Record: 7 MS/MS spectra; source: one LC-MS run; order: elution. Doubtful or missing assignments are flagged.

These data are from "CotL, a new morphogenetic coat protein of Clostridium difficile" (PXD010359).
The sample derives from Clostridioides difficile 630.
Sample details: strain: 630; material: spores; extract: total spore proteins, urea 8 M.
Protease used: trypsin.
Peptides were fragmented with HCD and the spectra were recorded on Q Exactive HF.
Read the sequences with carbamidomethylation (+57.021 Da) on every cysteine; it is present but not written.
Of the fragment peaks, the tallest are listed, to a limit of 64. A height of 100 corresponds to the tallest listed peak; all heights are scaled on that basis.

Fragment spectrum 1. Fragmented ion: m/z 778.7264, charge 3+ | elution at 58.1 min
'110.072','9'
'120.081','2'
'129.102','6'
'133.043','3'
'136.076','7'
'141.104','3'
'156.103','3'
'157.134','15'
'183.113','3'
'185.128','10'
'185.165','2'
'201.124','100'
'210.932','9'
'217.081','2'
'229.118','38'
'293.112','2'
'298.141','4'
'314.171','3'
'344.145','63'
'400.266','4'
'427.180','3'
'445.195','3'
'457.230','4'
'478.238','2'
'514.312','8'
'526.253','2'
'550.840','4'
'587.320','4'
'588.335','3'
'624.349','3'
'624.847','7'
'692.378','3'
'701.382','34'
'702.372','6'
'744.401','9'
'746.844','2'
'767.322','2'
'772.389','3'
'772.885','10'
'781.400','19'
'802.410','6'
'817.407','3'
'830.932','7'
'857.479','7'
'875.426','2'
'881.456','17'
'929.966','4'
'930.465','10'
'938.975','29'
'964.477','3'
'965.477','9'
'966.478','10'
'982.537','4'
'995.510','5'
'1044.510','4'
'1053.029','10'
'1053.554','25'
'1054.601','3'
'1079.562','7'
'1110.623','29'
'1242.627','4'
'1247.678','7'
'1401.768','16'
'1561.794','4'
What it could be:
- DLDIDTVCPGHGPVLTENPRK as its M+1 isotope (confidence 99%)
Intensity explained: 74%
Bond coverage: 13 of 20
Protein match: Oxidoreductase (CD630_16230, Q186H7)
Position in protein: 219-239
Protein's organism: Clostridioides difficile
Neutral mass: 2333.157 Da (M+1 peak)
Explained peaks: 110.072 [immonium H]; 129.102 [y1-H2O]; 133.043 [immonium C(cam)]; 201.124 [a2]; 217.081 [internal DT]; 229.118 [b2]; 344.145 [b3]; 400.266 [y3]; 445.195 [internal DIDT]; 457.230 [b4]; 514.312 [y4]; 624.349 [y11++]; 624.847 [y11++ isotope]; 692.378 [y13-H2O++]; 701.382 [y13++]; 744.401 [y6]; 772.389 [precursor-H2O+++]; 772.885 [y14-NH3++]; 781.400 [y14++]; 830.932 [y15++]; 857.479 [y7]; 881.456 [y16++]; 929.966 [y17-H2O++]; 930.465 [y17-NH3++]; 938.975 [y17++]; 995.510 [y18++]; 1044.510 [y19-NH3++]; 1053.029 [y19++]; 1110.623 [y10]; 1247.678 [y11]; 1401.768 [y13]; 1561.794 [y14]

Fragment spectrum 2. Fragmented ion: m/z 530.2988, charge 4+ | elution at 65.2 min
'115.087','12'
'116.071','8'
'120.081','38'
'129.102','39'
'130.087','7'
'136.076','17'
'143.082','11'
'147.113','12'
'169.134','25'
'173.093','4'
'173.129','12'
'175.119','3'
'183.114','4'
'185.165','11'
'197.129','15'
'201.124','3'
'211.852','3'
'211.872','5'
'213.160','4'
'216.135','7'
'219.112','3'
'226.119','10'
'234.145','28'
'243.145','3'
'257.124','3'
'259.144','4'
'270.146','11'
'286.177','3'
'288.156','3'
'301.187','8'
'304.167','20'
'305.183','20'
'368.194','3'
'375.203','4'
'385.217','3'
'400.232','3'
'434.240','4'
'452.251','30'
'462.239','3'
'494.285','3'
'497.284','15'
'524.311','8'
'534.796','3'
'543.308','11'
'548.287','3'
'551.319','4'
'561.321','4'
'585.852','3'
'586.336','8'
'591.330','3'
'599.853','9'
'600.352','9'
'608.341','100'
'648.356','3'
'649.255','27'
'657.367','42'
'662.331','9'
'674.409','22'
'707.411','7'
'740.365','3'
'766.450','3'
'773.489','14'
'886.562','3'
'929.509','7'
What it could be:
- AANKYNKPVVLDPVGVFASK as its M+1 isotope (confidence 99%)
Intensity explained: 73%
Bond coverage: 15 of 19
Protein match: Hydroxyethylthiazole kinase (thiM, Q186F4)
Position in protein: 78-97
Protein's organism: Clostridioides difficile
Neutral mass: 2117.166 Da (M+1 peak)
Explained peaks: 115.087 [a2]; 120.081 [immonium F]; 129.102 [y1-H2O]; 130.087 [y1-NH3]; 136.076 [immonium Y]; 143.082 [b2]; 147.113 [y1]; 169.134 [internal PV-CO]; 185.165 [internal VL-CO]; 197.129 [internal PV]; 213.160 [internal VL]; 216.135 [y2-H2O]; 219.112 [internal FA]; 234.145 [y2]; 243.145 [internal NK]; 257.124 [b3]; 288.156 [y3-NH3]; 304.167 [internal GVF]; 305.183 [y3]; 368.194 [b4-NH3]; 375.203 [internal GVFA]; 385.217 [b4]; 400.232 [b11+++]; 434.240 [y4-H2O]; 452.251 [y4]; 524.311 [internal PVVLD]; 534.796 [b10-NH3++]; 543.308 [b10++]; 548.287 [b5]; 551.319 [y5]; 599.853 [b11++]; 600.352 [b11++ isotope]; 608.341 [y6]; 648.356 [b12-H2O++]; 657.367 [b12++]; 662.331 [b6]; 707.411 [y7]

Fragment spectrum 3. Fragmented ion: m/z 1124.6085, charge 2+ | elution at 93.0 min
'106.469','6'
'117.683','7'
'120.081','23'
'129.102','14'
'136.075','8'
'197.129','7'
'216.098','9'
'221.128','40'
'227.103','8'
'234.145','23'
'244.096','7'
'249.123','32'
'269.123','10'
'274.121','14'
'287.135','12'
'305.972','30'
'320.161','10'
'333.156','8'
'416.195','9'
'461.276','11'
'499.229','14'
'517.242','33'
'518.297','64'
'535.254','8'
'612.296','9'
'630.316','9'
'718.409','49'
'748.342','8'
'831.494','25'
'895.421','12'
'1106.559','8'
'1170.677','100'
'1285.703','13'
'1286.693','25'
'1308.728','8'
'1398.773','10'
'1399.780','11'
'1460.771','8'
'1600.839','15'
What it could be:
- TFANTINSLDPEIISIGGGISK as its M+1 isotope (confidence 55%)
- TFANTIN(+0.98)SLDPEIISIGGGISK (confidence 35%)
Deamidation and a 13C precursor both add about 1 Da.
Protein match: Glucokinase, ROK family (CD630_24590, Q182E6)
Position in protein: 246-267
Protein's organism: Clostridioides difficile
Neutral mass: 2247.202 Da (M+1 peak)
Explained peaks, assuming the first: 120.081 [immonium F]; 129.102 [y1-H2O]; 216.098 [internal NT]; 221.128 [a2]; 227.103 [internal PE]; 234.145 [y2]; 249.123 [b2]; 269.123 [internal ANT-H2O]; 287.135 [internal ANT]; 320.161 [b3]; 333.156 [internal FAN]; 416.195 [b4-H2O]; 461.276 [y5]; 517.242 [b5-H2O]; 518.297 [y6]; 535.254 [b5]; 630.316 [b6-H2O]; 718.409 [y8]; 831.494 [y9]; 1170.677 [y12]; 1285.703 [y13]; 1398.773 [y14]; 1399.780 [y14 isotope]

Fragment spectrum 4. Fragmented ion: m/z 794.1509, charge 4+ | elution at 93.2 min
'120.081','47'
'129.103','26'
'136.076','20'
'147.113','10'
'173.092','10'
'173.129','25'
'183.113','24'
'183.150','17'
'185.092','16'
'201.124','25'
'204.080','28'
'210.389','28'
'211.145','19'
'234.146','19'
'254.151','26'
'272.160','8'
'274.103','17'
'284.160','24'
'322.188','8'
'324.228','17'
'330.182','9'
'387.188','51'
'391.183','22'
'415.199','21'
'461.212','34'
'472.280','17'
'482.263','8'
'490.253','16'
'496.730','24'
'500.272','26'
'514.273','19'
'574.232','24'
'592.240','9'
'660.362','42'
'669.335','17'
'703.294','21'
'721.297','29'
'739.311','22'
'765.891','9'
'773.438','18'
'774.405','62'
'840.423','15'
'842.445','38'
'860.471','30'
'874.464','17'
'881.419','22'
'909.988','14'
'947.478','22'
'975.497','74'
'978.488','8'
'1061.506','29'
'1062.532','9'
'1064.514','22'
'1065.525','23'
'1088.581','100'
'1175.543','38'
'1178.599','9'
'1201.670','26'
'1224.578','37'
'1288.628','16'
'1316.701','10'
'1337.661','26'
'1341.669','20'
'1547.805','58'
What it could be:
- CASTATFVTAGSSLASLPILYNGTEEQKQK as its M+1 isotope (confidence 90%)
Intensity explained: 38%
Bond coverage: 11 of 29
Protein match: Acyl-CoA dehydrogenase, short-chain specific (acdB, Q188I5)
Position in protein: 78-107
Protein's organism: Clostridioides difficile
Neutral mass: 3172.574 Da (M+1 peak)
Explained peaks: 120.081 [immonium F]; 129.103 [y1-H2O]; 136.076 [immonium Y]; 147.113 [y1]; 204.080 [a2]; 254.151 [internal VTA-H2O]; 272.160 [internal VTA]; 324.228 [internal LPI]; 574.232 [b6-H2O]; 592.240 [b6]; 660.362 [y5]; 669.335 [y11++]; 721.297 [b7-H2O]; 739.311 [b7]; 765.891 [y13-NH3++]; 774.405 [y13++]; 874.464 [y15++]; 909.988 [y16++]; 947.478 [y8]; 1061.506 [y9]; 1224.578 [y10]; 1337.661 [y11]; 1547.805 [y13]

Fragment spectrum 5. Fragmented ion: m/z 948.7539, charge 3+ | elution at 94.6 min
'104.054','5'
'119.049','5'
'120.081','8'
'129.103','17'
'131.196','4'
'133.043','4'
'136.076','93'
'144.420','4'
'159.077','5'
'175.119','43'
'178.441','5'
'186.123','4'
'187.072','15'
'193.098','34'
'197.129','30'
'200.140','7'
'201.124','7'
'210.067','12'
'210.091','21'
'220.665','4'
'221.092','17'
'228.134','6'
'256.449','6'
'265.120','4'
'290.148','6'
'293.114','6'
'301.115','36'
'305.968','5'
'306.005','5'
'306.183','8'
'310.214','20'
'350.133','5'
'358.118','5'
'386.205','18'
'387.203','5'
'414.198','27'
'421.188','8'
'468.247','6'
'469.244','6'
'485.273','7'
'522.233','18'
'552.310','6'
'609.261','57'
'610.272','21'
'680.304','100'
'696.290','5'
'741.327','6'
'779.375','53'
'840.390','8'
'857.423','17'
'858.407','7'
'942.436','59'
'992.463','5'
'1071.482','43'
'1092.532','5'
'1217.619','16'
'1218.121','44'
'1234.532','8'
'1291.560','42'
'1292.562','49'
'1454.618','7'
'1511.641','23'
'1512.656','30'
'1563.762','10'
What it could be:
- GENIVMNVGCSAVGYGYEYVASTMDR as its M+2 isotope (confidence 95%)
Intensity explained: 73%
Bond coverage: 17 of 25
Protein match: Bifunctional carbon monoxide dehydrogenase/acetyl-CoA synthase, subunit delta (CD630_07250, Q189S1)
Position in protein: 203-228
Protein's organism: Clostridioides difficile
Neutral mass: 2843.240 Da (M+2 peak)
Explained peaks: 104.054 [immonium M]; 133.043 [immonium C(cam)]; 136.076 [immonium Y]; 159.077 [a2]; 175.119 [y1]; 187.072 [b2]; 193.098 [internal GY-CO]; 200.140 [internal NI-CO]; 221.092 [internal GY]; 228.134 [internal NI]; 265.120 [internal YE-CO]; 290.148 [y2]; 293.114 [internal YE]; 301.115 [b3]; 350.133 [internal GYE]; 386.205 [a4]; 414.198 [b4]; 421.188 [y3]; 522.233 [y4]; 609.261 [y5]; 680.304 [y6]; 741.327 [b7-NH3]; 779.375 [y7]; 840.390 [b8-NH3]; 857.423 [b8]; 942.436 [y8]; 1071.482 [y9]; 1234.532 [y10]; 1291.560 [y11]; 1292.562 [y11 isotope]; 1454.618 [y12]; 1511.641 [y13]; 1512.656 [y13 isotope]

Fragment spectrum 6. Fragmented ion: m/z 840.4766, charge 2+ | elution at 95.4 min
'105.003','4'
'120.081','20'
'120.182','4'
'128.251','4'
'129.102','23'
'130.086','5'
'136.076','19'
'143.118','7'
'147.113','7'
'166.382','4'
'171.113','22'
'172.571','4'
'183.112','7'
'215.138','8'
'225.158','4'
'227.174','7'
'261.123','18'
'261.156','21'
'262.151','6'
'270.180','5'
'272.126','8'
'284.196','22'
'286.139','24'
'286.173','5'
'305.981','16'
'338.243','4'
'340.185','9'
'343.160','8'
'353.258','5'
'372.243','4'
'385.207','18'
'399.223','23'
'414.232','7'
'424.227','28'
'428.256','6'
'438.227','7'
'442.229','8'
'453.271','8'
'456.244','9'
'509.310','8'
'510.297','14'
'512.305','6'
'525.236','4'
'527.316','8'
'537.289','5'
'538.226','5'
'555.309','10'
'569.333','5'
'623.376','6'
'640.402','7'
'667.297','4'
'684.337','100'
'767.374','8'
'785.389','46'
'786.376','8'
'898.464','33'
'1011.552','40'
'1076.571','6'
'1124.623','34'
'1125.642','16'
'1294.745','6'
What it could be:
- LGVDGLLIITPYYNK as its M+1 isotope (confidence 99%)
Intensity explained: 69%
Bond coverage: 11 of 14
Protein match: 4-hydroxy-tetrahydrodipicolinate synthase (dapA2, Q17ZW8)
Position in protein: 96-110
Protein's organism: Clostridioides difficile
Neutral mass: 1678.939 Da (M+1 peak)
Explained peaks: 129.102 [y1-H2O]; 130.086 [y1-NH3]; 136.076 [immonium Y]; 143.118 [a2]; 147.113 [y1]; 171.113 [b2]; 215.138 [internal IT]; 227.174 [internal LL]; 261.123 [internal PY]; 261.156 [y2]; 270.180 [b3]; 272.126 [internal GVD]; 284.196 [internal GLL]; 286.139 [internal DGL]; 385.207 [b4]; 399.223 [internal DGLL]; 414.232 [a5]; 442.229 [b5]; 525.236 [internal TPYY]; 527.316 [a6]; 538.226 [internal PYYN]; 555.309 [b6]; 667.297 [y5-NH3]; 684.337 [y5]; 767.374 [y6-H2O]; 785.389 [y6]; 898.464 [y7]; 1011.552 [y8]; 1124.623 [y9]; 1294.745 [y11]

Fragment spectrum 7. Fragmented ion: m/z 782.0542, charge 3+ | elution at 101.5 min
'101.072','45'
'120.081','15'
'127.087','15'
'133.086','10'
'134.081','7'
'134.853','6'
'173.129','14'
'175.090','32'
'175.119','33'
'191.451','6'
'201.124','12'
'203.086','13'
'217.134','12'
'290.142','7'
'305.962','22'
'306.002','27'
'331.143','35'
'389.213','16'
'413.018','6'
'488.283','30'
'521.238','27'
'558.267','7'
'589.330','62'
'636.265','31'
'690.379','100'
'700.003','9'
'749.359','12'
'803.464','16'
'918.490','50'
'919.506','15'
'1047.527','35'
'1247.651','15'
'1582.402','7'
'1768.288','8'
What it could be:
- AM(+15.99)QPFFEDISLEDLTTVVDR as its M+2 isotope (confidence 70%)
- AMQP(+15.99)FFEDISLEDLTTVVDR as its M+2 isotope (confidence 20%)
The peaks do not settle the modification site.
Neutral mass: 2343.141 Da (M+2 peak)
Explained peaks, assuming the first: 101.072 [immonium Q]; 120.081 [immonium F]; 173.129 [internal IS-CO]; 175.119 [y1]; 201.124 [internal IS]; 389.213 [y3]; 488.283 [y4]; 521.238 [internal PFFE]; 589.330 [y5]; 636.265 [internal PFFED]; 690.379 [y6]; 803.464 [y7]; 918.490 [y8]; 1047.527 [y9]; 1247.651 [y11]